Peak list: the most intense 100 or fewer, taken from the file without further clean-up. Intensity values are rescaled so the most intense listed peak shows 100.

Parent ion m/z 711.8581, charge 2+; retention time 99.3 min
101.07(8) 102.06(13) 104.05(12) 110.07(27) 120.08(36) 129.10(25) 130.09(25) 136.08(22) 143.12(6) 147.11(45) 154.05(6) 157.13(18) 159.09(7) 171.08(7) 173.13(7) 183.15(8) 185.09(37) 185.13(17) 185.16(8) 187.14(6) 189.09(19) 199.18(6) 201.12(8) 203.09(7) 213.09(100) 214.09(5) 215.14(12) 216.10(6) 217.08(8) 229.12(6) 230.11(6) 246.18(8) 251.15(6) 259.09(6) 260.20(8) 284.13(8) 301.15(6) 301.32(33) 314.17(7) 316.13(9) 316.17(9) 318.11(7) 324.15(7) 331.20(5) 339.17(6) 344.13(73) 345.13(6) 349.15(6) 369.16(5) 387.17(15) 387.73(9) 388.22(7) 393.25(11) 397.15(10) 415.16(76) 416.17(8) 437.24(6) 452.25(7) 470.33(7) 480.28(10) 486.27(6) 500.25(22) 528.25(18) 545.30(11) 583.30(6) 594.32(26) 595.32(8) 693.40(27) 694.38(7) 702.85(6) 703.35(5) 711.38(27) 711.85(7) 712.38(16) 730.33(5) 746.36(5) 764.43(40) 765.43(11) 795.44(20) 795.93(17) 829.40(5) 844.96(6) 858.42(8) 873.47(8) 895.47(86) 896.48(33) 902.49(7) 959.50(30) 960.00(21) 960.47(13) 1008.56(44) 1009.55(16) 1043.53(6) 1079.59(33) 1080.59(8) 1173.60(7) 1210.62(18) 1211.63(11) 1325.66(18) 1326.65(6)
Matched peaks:
m/z 147.11: y1 +K
m/z 246.18: y2 +V
m/z 393.25: y3 +F
m/z 480.28: y4 +S
m/z 594.32: y5 +N
m/z 693.40: y6 +V
m/z 764.43: y7 +A
m/z 895.47: y8 +M
m/z 1008.56: y9 +I
m/z 1079.59: y10 +A
m/z 1325.66: y12 +DM
m/z 213.09: b2 +PD
m/z 344.13: b3 +M
m/z 415.16: b4 +A
m/z 528.25: b5 +I
m/z 730.33: b7 +MA
m/z 829.40: b8 +V
m/z 129.10: y1-H2O
m/z 130.09: y1-NH3
m/z 397.15: b4-H2O
m/z 185.09: a2
m/z 316.13: a3
m/z 387.17: a4
m/z 500.25: a5
m/z 702.85: parent-H2O^2
m/z 157.13: internal AI-CO
m/z 185.13: internal AI
m/z 203.09: internal MA
m/z 301.15: internal VNS
m/z 316.17: internal MAI
m/z 318.11: internal DMA
m/z 349.15: internal NSF
m/z 104.05: imm. M
m/z 120.08: imm. F
m/z 214.09: b2 iso1
m/z 345.13: b3 iso1
m/z 416.17: b4 iso1
m/z 703.35: parent-H2O^2 iso1
m/z 765.43: y7 iso1
m/z 896.48: y8 iso1
m/z 1009.55: y9 iso1
m/z 1080.59: y10 iso1
m/z 1326.65: y12 iso1
Best hit: PDMAIMAVNSFVK, probability 0.99
Formula: C63H103N15O18S2
Error: -2.1 ppm
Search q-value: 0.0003
Species: Mus musculus
Order taken from the database: none

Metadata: Sample source (organism): Mus musculus. Sample conditions: strain: C57BL/10J; extract: SDS lysate, MED FASP LysC and trypsin digest. Peptides were produced with trypsin as the protease. Fragment spectra were generated by HCD and measured on Q Exactive HF.